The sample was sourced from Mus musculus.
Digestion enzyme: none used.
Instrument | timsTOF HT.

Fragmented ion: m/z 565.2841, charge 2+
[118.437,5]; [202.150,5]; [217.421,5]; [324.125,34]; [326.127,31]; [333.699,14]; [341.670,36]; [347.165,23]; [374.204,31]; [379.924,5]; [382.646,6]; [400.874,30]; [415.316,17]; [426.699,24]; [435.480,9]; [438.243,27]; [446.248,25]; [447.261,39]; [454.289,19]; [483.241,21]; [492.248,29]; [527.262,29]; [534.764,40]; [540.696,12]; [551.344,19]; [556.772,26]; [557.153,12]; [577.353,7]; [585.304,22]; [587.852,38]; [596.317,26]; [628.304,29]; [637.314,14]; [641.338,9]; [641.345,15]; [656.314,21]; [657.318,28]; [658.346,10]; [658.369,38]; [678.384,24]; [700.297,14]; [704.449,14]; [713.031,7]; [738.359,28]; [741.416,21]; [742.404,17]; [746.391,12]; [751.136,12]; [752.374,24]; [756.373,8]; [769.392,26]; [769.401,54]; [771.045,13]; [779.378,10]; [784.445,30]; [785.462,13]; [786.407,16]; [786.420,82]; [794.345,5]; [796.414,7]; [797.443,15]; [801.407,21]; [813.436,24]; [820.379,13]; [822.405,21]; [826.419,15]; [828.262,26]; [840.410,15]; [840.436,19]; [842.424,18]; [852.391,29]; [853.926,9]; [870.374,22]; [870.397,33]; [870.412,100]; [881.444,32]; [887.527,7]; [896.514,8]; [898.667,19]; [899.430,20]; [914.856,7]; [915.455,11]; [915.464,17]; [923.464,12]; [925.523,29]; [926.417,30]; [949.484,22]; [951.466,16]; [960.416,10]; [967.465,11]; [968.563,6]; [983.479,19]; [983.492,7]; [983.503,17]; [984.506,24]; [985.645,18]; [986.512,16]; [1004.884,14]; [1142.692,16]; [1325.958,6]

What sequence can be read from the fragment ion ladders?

The precursor ion (m/z 565.2841, charge 2+) has a neutral mass of 1128.554 Da.

y ions read from the C-terminal end; the starting point is water plus a proton (19.018):
y(n) 374.204: +355.186 = a stretch that the mass alone does not identify
y(n) 658.369: +284.165 = a mass that would fit Q + R
y(n) 786.420: +128.051 = Q
y(n) 915.464: +129.044 = E
y(n) 986.512: +71.048 = A
Last y ion to MH+: 143.05 = T with the terminal +42.01

b series, read from the N-terminus, starting from a proton (1.007):
b(n) 628.304: +627.297 = a stretch that the mass alone does not identify
b(n) 756.373: +128.069 = Q
b(n) 870.412: +114.039 = N
b(n) 983.492: +113.080 = L/I
MH+ - H2O - last b ion: 128.06 = Q

Given the precursor mass, the b ion at 628.304 and the y ion at 658.369 break bonds that are 156.10 apart: R

The peptide comes out as [Acetyl]-TAEQRQNLQ, calculated mass 1128.552 Da. These steps cannot tell L from I.

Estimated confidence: 99%
Matched peaks: 374.204 -> y3 +NLQ, 658.369 -> y5 +RQ, 786.420 -> y6 +Q, 915.464 -> y7 +E, 986.512 -> y8 +A, 628.304 -> b5, 756.373 -> b6 +Q, 870.412 -> b7 +N, 983.492 -> b8 +L, 492.248 -> b8^2+, 641.338 -> y5-NH3, 769.392 -> y6-NH3, 738.359 -> b6-H2O, 852.391 -> b7-H2O, 426.699 -> b7-H2O^2+, 483.241 -> b8-H2O^2+, 556.772 -> p-NH3^2+